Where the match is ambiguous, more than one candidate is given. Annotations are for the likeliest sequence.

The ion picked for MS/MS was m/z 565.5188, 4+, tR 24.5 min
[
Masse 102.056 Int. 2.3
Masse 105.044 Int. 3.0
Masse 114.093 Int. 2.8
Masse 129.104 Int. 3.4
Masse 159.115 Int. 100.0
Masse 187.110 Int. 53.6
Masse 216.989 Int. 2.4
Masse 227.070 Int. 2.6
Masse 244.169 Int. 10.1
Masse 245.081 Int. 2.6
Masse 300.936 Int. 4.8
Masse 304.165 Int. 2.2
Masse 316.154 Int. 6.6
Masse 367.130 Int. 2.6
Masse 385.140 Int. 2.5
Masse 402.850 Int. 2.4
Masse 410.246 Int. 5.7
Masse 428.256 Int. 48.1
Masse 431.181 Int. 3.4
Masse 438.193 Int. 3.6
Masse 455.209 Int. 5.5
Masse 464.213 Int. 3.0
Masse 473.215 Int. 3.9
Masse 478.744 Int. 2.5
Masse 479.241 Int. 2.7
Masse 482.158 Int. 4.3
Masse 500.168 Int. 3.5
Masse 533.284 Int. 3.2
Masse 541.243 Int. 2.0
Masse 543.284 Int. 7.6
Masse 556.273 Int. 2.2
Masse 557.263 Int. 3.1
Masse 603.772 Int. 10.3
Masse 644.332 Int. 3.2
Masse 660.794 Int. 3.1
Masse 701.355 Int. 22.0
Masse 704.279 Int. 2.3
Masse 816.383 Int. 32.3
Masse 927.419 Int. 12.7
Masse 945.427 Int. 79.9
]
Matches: not identified

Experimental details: Recorded for this sample: material: bacterial cells; medium: meat simulation medium; time: exponential growth phase. Protease for the digest: trypsin. Instrument and fragmentation method: Q Exactive HF-X, HCD.